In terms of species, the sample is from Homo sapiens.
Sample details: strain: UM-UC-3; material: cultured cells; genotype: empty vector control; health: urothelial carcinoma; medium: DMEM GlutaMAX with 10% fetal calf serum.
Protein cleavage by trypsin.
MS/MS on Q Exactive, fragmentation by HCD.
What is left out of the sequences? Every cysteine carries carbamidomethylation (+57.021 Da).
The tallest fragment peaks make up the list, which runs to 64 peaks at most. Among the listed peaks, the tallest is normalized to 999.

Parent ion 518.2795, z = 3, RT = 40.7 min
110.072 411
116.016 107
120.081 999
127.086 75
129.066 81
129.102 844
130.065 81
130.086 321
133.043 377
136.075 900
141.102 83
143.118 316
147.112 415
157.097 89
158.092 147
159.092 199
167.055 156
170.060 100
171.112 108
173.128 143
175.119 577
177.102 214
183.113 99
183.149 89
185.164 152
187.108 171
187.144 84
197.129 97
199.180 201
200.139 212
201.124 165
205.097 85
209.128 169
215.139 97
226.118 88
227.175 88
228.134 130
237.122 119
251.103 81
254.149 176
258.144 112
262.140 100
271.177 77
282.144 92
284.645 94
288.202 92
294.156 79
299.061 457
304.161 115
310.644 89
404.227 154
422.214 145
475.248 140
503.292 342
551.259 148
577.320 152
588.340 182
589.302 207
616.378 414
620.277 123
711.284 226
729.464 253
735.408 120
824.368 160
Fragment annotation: 175.119 -> y1, 404.227 -> y3, 503.292 -> y4, 616.378 -> y5, 729.464 -> y6, 294.156 -> b3, 422.214 -> b4, 551.259 -> b5, 711.284 -> b6, 824.368 -> b7, 158.092 -> y1-NH3, 110.072 -> H immonium, 133.043 -> C(cam) immonium
Proposed sequence: HGVQECILLVTQR
Conf.: 0.99
Runners-up: none
Formula: C66H113N21O20S; Theoretical neutral mass: 1551.8191 Da; Error: -1.6 ppm; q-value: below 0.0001; From protein: Rho guanine nucleotide exchange factor 2 (ARHGEF2, Q92974); Location: 378-390; Order not fixed by the main ion series: H1-V3, T11-Q12